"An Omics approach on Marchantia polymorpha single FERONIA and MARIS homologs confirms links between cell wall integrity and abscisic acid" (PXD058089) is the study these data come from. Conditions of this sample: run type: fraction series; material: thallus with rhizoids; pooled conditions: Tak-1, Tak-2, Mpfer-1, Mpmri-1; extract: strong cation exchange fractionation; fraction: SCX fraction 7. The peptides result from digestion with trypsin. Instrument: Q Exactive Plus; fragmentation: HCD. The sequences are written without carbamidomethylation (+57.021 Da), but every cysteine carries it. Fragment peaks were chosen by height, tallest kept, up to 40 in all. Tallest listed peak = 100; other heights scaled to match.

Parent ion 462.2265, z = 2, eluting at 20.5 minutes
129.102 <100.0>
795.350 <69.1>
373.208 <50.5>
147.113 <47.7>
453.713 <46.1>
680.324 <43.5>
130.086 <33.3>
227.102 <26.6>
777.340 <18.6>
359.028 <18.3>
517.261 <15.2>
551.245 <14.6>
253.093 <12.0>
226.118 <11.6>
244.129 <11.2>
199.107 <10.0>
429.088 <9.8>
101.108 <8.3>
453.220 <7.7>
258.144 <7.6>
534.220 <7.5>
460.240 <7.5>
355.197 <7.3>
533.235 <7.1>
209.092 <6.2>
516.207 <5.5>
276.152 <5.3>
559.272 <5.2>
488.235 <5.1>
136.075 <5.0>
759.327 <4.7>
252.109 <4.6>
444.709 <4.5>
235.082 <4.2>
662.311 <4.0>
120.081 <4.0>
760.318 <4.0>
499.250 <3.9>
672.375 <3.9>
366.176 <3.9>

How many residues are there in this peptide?
It contains 8 residues.

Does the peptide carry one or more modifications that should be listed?
No, none.

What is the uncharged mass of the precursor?
With 1.00728 as the proton mass, (m/z − 1.00728) × 2 = 922.438 Da.

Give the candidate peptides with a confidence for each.
- KDYGSPEK: 99%

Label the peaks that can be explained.
101.108 -> a1, 129.102 -> y1-H2O, 130.086 -> y1-NH3, 136.075 -> immonium Y, 147.113 -> y1, 226.118 -> b2-H2O, 227.102 -> b2-NH3, 244.129 -> b2, 258.144 -> y2-H2O, 276.152 -> y2, 355.197 -> y3-H2O, 373.208 -> y3, 453.220 -> precursor-H2O^2, 453.713 -> precursor-NH3^2, 460.240 -> y4, 499.250 -> y5-H2O, 517.261 -> y5, 533.235 -> b5-H2O, 534.220 -> b5-NH3, 551.245 -> b5, 662.311 -> y6-H2O, 680.324 -> y6, 759.327 -> b7-H2O, 760.318 -> b7-NH3, 777.340 -> b7, 795.350 -> y7

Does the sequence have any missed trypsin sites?
No cut occurred after K1, so the count is 1.

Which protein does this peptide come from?
23 kDa subunit of oxygen evolving system of photosystem II (AXG93_509s1060, A0A176W9F6), residues 293 to 300; number of other genes with the same peptide: 1.

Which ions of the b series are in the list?
b2, b5 and b7.

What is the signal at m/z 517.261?
m/z 517.261 is labelled y5, which refers to the last 5 residues (GSPEK), charge 1+.